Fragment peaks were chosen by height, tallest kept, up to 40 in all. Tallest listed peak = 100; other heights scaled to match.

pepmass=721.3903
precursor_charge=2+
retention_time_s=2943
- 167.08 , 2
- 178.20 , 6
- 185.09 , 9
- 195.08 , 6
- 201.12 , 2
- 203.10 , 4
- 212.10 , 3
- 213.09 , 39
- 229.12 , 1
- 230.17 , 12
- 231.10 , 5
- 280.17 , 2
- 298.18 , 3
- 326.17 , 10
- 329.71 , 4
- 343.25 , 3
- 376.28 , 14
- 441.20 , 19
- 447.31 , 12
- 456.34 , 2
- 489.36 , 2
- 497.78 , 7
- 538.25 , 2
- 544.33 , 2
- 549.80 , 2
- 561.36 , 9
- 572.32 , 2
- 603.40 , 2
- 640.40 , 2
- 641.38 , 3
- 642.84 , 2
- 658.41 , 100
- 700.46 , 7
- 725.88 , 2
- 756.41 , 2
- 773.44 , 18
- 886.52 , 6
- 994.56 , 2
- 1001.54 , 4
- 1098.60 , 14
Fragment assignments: [(376.28, "y1"), (447.31, "y2"), (561.36, "y3"), (658.41, "y4"), (773.44, "y5"), (886.52, "y6"), (1001.54, "y7"), (1098.60, "y8"), (549.80, "y8²⁺"), (231.10, "b2"), (544.33, "y3-NH3"), (640.40, "y4-H2O"), (641.38, "y4-NH3"), (756.41, "y5-NH3"), (213.09, "b2-H2O"), (326.17, "b3-H2O"), (538.25, "b5-H2O"), (203.10, "a2"), (201.12, "int DI-CO"), (212.10, "int PN"), (229.12, "int DI"), (441.20, "int PDID"), (230.17, "whole tag")]
Candidate sequences:
#1 ETIPDIDPNAK(tmt) [99%]
Molecular formula: C60[13C]4H105N14[15N]O22
Monoisotopic mass: 1440.7663 Da
Backbone bonds with an ion: 9 of 10
Source protein: Coatomer subunit alpha (Copa, Q8CIE6)
Protein positions: 783-793

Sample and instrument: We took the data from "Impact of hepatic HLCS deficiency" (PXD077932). The biological material was derived from Mus musculus. Sample conditions: run type: fraction series; material: liver; genotype: Hlcs floxed; time: 24 h fasted; tmt mix: eGFP-injected control and iCre-injected Hlcs liver knockout; fraction: 4. Proteins were digested with trypsin. Acquisition: HCD on Orbitrap Fusion Lumos.